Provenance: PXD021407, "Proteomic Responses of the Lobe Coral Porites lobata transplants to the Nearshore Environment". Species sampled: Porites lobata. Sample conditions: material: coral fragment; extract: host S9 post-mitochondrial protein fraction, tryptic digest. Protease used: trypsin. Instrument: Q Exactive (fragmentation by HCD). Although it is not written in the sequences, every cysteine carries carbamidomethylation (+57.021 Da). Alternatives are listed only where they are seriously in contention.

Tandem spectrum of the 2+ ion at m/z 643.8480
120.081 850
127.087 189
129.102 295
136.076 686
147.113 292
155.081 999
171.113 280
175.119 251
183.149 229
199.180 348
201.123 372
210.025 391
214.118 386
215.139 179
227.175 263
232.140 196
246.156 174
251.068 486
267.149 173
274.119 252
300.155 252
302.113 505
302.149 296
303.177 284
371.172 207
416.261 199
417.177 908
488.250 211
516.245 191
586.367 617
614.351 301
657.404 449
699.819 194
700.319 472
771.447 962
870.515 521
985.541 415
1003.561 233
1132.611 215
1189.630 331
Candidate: PGFDVNAGLLAGR [almost certain]
Modified residues: none
Elemental formula: C57H91N17O17
Mass error: +2.8 ppm
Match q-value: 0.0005
From protein: Myotrophin (PLOB_00001902, A0ABN8Q7F4)
Location: 24-36
Organism: Porites lobata
Matched peaks: 155.081 b2 | 771.447 y8 | 417.177 b4 | 120.081 F immonium | 586.367 y6 | 870.515 y9 | 657.404 y7 | 985.541 y10 | 214.118 int(VN) | 199.180 int(LL-CO) | 1189.630 y12 | 302.149 b3 | 303.177 y3 | 171.113 int(GL) | 227.175 int(LL) | 175.119 y1 | 1132.611 y11 | 488.250 a5 | 416.261 y4 | 232.140 y2 | 516.245 b5 | 127.087 a2